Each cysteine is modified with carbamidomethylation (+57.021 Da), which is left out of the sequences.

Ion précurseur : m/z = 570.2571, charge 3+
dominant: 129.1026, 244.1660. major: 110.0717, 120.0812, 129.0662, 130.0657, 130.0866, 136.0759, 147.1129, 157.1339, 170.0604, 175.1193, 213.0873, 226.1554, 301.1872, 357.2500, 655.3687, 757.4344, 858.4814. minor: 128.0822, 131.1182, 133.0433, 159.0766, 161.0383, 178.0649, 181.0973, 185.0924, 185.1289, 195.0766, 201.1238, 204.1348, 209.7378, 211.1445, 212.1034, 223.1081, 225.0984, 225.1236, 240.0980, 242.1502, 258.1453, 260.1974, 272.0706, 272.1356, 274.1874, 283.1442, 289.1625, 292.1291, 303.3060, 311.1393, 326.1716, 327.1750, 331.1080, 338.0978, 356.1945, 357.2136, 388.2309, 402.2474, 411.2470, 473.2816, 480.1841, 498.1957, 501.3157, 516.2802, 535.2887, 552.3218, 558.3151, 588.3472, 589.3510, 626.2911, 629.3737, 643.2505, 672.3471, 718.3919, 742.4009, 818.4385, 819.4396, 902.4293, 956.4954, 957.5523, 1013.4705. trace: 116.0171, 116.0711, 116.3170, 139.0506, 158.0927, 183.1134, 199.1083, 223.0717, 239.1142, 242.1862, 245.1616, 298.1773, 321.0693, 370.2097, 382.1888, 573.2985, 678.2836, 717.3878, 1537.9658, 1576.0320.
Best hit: QQDGSYQCSPFHVR
Confidence: 99%
Close rivals: n/a
Formula: C72H105N23O24S | Share of listed intensity explained: 21% | From protein: Phosphatidate phosphatase LPIN2 (Lpin2, Q99PI5) | Organism: Mus musculus | Residues the ladder does not order: Q1-Q7
Annotated peaks:
175.1193,y1
274.1874,y2
411.2470,y3
558.3151,y4
655.3687,y5
742.4009,y6
902.4293,y7
158.0927,y1-NH3
1013.4705,y8-NH3
239.1142,b2-H2O
240.0980,b2-NH3
498.1957,b5-H2O
110.0717,imm. H
120.0812,imm. F
133.0433,imm. C(cam)
136.0759,imm. Y

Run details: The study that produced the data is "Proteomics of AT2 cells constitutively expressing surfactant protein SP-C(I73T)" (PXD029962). Biological source: Mus musculus. Conditions of this sample: strain: C57BL/6J; material: isolated lung alveolar type 2 cells; genotype: Sftpc I73T knock-in with Emc3 deletion in AT2 cells (I73T/CreERT;Emc3 flox/flox). Enzymatic digestion was performed using trypsin. Note that the data were acquired on Q Exactive HF with HCD fragmentation.